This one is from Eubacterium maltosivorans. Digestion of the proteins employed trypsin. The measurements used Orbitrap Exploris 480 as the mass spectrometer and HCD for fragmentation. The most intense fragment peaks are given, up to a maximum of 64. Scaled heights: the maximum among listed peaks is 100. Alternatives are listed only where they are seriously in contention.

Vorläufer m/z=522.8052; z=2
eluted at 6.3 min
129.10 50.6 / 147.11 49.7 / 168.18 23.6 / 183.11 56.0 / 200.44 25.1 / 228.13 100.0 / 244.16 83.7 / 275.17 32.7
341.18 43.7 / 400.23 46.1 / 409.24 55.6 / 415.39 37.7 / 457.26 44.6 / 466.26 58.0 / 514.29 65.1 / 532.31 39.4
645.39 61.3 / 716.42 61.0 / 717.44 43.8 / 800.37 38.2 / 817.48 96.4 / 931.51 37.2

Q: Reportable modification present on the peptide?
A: No modifications to list.

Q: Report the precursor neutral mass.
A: Using (m/z − 1.00728) × 2, the mass is 1043.596 Da.

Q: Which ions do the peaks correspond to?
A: [(147.11, "y1 +K"), (275.17, "y3 +AG"), (532.31, "y5 +KE"), (645.39, "y6 +L"), (716.42, "y7 +A"), (817.48, "y8 +T"), (409.24, "y8 2+"), (931.51, "y9 +N"), (466.26, "y9 2+"), (228.13, "b2 +LN"), (129.10, "y1-H2O"), (457.26, "y9-H2O 2+"), (514.29, "p-NH3 2+")]

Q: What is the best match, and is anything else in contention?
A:
* LNTALKEAGK - confident, 99%

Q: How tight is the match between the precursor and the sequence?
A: Theory gives m/z 522.8060; the error is then -1.6 ppm.

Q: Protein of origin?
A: V-type ATP synthase subunit E (CPZ25_003365, A0A4P9C4W3), residues 138 to 147.

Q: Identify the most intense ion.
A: Peak at m/z 228.13, assigned b2: the first 2 residues (LN), charge 1+.

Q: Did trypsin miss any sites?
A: 1 in total, after K6.